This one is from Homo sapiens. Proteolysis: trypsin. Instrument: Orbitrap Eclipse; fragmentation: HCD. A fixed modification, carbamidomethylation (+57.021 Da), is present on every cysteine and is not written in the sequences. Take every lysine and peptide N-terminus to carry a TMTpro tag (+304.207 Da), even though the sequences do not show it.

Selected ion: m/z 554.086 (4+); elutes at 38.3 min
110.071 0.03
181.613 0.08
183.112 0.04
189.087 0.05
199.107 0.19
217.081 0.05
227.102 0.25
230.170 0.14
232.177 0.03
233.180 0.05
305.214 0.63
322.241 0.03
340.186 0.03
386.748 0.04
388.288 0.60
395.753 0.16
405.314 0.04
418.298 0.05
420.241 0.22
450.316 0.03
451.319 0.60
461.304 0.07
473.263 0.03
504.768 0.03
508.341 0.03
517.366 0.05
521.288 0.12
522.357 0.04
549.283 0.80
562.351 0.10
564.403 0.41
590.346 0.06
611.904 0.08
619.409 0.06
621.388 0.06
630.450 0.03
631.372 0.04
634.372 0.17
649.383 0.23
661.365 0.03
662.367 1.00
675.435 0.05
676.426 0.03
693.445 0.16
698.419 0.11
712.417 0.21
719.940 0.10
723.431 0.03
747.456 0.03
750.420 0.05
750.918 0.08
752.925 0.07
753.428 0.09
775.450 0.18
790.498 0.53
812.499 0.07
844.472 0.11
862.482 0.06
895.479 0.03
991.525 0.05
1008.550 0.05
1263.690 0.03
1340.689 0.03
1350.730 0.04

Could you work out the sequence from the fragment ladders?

The neutral mass calculated from the precursor m/z 554.086 and charge 4+ is 2212.315 Da.

Reading from the C-terminal end, the y series starts at water plus a proton (19.018):
y1 451.319: +432.301 = K(+304.21)
y2 564.403: +113.084 = L/I
y3 693.445: +129.042 = E
y4 790.498: +97.053 = P
Beyond the last y ion, up to the whole peptide (MH+): 1422.82 = an unassigned stretch

Stepping through the b ions from the N-terminus, beginning from a proton (1.007):
b1 420.241: +419.234 = D with the terminal +304.21
b2 549.283: +129.042 = E
b3 662.367: +113.084 = L/I
b4 775.450: +113.083 = L/I
b5 862.482: +87.032 = S
b6 991.525: +129.043 = E

Joining the ladders at b 991.525 and y 790.498: 432.31 = K(+304.21)

The peptide comes out as DELLSEKPEIK, calculated mass 2212.314 Da. The steps do not tell L from I, so the letters chosen there are not shown by the ladders.

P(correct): 99%
Peak assignments:
189.087 internal-SE-CO
199.107 internal-PE-CO
217.081 internal-SE
227.102 internal-PE
305.214 intact tag
340.186 internal-PEI
386.748 y4-H2O(2+)
395.753 y4(2+)
420.241 b1
451.319 y1
521.288 a2
549.283 b2
562.351 internal-EK
564.403 y2
611.904 y5(2+)
631.372 internal-SEK-H2O
634.372 a3
649.383 internal-SEK
662.367 b3
675.435 y3-H2O
676.426 y6(2+)
693.445 y3
712.417 b7(2+)
719.940 y7(2+)
747.456 a4
775.450 b4
790.498 y4
844.472 b5-H2O
862.482 b5
991.525 b6